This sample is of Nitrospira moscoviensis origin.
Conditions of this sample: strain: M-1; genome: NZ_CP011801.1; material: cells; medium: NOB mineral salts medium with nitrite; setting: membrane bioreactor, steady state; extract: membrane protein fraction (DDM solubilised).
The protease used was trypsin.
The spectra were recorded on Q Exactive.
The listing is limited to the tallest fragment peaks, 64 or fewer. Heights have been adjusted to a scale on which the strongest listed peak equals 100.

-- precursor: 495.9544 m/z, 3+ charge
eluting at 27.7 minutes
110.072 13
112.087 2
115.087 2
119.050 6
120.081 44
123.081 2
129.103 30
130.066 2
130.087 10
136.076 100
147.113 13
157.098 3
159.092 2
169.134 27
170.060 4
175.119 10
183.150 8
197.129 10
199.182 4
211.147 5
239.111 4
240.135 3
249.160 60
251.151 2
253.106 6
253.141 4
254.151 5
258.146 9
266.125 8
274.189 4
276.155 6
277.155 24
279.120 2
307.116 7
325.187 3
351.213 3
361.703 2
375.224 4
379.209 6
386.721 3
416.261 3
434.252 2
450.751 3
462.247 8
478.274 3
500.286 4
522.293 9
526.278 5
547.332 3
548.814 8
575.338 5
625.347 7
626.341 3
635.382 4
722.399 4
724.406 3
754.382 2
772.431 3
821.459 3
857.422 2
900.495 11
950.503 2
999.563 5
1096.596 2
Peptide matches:
1. YLLPVGAHIFVEK (99%)
PTMs: none
Chemical formula: C73H112N16O17
Calculated mass: 1484.8391 Da
Precursor mass error: +1.5 ppm
Intensity explained: 77%
Backbone bonds with an ion: 10 of 12
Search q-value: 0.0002
From protein: DNA-directed RNA polymerase subunit beta' (rpoC, A0A0K2G9J9)
Position in protein: 1089-1101
Precursor neutral mass: 1484.841 Da
Order not shown by the fragments: Y1-L2, G6-A7
Peak annotations: 110.072 imm. H, 120.081 imm. F, 129.103 y1-H2O, 130.066 y2-NH3^2, 130.087 y1-NH3, 136.076 imm. Y, 147.113 y1, 157.098 internal-VG, 169.134 internal-PV-CO, 197.129 internal-PV, 249.160 a2, 251.151 internal-HI, 254.151 internal-PVG, 258.146 y2-H2O, 266.125 internal-GAH, 276.155 y2, 277.155 b2, 325.187 internal-PVGA, 375.224 y3, 379.209 internal-GAHI, 386.721 y6^2, 450.751 y8^2, 462.247 internal-PVGAH, 500.286 y9^2, 522.293 y4, 548.814 y10^2, 635.382 y5, 772.431 y6, 900.495 y8, 999.563 y9